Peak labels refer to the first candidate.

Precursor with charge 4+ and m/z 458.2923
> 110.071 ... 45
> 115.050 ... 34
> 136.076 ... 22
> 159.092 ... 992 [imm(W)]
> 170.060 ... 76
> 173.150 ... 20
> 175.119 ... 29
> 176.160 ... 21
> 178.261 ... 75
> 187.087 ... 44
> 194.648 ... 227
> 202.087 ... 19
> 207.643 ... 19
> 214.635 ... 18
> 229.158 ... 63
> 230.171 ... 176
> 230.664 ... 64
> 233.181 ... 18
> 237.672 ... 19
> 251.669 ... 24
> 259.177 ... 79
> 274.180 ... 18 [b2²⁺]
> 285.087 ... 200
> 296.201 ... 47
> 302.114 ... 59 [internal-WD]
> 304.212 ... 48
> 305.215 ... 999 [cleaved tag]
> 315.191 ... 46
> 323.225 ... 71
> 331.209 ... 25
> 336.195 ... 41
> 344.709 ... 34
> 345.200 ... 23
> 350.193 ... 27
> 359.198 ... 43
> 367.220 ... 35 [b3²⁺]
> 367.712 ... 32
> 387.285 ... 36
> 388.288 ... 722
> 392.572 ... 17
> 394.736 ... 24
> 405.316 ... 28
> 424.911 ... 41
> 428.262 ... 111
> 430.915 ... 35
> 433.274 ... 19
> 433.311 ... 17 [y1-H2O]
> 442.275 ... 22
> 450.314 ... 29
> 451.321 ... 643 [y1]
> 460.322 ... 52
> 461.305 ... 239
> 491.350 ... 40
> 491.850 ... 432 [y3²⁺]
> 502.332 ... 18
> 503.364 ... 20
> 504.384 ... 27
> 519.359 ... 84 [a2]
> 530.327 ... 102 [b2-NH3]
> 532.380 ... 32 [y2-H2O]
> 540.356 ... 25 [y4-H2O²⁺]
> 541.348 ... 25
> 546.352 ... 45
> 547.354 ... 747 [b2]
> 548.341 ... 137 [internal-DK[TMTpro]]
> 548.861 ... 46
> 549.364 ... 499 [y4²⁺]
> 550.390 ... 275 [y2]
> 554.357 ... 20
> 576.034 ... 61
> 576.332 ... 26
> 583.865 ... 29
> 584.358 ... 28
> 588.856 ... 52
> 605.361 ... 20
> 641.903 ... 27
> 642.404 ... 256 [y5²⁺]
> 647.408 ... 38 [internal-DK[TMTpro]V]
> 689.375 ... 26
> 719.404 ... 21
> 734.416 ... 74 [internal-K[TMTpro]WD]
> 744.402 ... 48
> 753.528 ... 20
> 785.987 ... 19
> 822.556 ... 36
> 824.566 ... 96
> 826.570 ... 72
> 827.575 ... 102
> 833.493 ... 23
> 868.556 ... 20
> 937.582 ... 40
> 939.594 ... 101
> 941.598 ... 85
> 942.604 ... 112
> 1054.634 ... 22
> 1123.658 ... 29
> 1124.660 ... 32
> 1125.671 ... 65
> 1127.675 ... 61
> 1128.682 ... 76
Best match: NK[TMTpro]WDK[TMTpro]VK[TMTpro]
Confidence in the match: 0.99
Lower-ranked matches: none in contention
Mods: a TMTpro tag on K2, a TMTpro tag on K5 and a TMTpro tag on K7
Mass error: +3.1 ppm
Bonds covered: 5 of 6
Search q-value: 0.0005
Protein match: Alpha-actinin-2 (Actn2, Q9JI91)
Precursor neutral mass: 1829.140 Da

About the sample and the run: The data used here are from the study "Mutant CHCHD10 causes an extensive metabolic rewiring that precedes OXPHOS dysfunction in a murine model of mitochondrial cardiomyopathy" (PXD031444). The sample under study is from Mus musculus. Peptides were produced with trypsin as the protease. Spectra from Orbitrap Fusion Lumos, fragmentation method HCD.